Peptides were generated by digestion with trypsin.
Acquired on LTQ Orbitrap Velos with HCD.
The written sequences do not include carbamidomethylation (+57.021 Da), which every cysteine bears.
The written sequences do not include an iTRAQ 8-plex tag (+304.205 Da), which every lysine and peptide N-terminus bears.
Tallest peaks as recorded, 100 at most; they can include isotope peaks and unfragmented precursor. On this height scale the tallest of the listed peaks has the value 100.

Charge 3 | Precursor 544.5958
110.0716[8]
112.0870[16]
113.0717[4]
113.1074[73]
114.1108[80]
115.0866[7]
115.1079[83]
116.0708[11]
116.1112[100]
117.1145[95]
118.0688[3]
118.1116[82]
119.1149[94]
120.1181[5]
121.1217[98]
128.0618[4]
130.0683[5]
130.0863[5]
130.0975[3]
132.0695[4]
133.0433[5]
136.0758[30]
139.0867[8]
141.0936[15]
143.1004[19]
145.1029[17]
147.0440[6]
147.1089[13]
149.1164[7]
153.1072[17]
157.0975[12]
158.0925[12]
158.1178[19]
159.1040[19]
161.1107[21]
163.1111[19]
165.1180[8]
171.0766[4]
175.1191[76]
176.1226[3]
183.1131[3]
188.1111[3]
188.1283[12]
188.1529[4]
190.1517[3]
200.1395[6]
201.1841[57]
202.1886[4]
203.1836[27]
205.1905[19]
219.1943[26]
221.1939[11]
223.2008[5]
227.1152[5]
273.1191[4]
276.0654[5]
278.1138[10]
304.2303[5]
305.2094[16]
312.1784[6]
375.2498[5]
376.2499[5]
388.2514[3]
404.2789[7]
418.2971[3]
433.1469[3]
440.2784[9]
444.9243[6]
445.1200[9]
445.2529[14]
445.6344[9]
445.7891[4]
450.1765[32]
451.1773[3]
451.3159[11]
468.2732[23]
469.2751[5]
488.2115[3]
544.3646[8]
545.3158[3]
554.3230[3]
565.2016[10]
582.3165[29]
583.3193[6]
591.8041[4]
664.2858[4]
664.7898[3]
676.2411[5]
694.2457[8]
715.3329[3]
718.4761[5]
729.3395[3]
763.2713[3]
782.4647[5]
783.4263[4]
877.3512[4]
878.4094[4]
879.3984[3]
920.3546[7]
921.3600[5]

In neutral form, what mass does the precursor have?
1630.766 Da, from (m/z − 1.00728) × 3.

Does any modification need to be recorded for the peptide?
No reportable modification.

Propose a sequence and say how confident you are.
YNISREDCDR
ID confidence: 0.99

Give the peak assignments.
ion	m/z
imm. R-17	112.0870
reporter ion	113.1074
reporter ion	114.1108
reporter ion	115.1079
reporter ion	116.1112
reporter ion	117.1145
reporter ion	118.1116
reporter ion	119.1149
reporter ion	120.1181
reporter ion	121.1217
imm. C(cam)	133.0433
imm. Y	136.0758
y1-17	158.0925
y1	175.1191
y1 iso1	176.1226
y2-17	273.1191
cleaved tag	305.2094
y3-17	433.1469
a1	440.2784
y3	450.1765
y3 iso1	451.1773
b1	468.2732
b1 iso1	469.2751
SRED internal	488.2115
a2	554.3230
y4	565.2016
b2	582.3165
b2 iso1	583.3193
b7^2	591.8041
y5-18	676.2411
y5	694.2457
b9^2	729.3395
y7-17	920.3546
y7-17 iso1	921.3600

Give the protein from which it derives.
3-ketoacyl-CoA thiolase, mitochondrial (Acaa2, P13437, Rattus norvegicus), residues 172 to 181.

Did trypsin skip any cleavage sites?
1, after R5.

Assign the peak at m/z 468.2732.
Ion b1 is the peak at m/z 468.2732: the first residue (Y), charge 1+.